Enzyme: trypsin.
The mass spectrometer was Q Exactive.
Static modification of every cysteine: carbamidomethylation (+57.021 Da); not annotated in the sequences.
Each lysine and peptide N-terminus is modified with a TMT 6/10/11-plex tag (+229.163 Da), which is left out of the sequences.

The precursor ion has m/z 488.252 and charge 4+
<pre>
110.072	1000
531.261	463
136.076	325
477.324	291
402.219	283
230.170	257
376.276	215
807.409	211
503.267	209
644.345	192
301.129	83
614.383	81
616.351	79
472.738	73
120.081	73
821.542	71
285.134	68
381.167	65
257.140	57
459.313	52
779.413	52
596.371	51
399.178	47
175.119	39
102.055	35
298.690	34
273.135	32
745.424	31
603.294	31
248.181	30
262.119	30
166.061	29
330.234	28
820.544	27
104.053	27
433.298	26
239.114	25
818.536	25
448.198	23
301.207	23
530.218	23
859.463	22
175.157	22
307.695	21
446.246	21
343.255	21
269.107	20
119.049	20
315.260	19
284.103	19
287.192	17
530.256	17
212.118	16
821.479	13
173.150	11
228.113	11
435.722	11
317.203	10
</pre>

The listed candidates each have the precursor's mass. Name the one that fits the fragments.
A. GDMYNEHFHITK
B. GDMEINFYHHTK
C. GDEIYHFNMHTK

Pick C, GDEIYHFNMHTK.

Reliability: confident, 99%
Fragment annotation:
376.276: y1
477.324: y2
614.383: y3
307.695: y3++
745.424: y4
859.463: y5
287.192: b1
402.219: b2
531.261: b3
644.345: b4
807.409: b5
472.738: b6++
603.294: b8++
459.313: y2-H2O
596.371: y3-H2O
298.690: y3-H2O++
503.267: a3
616.351: a4
779.413: a5
239.114: internal HT
257.140: internal HF-CO
262.119: internal FN
269.107: internal MH
273.135: internal YH-CO
285.134: internal HF
301.129: internal YH
399.178: internal HFN
448.198: internal YHF
530.218: internal HFNM
102.055: E immonium
104.053: M immonium
110.072: H immonium
120.081: F immonium
136.076: Y immonium
230.170: cleaved tag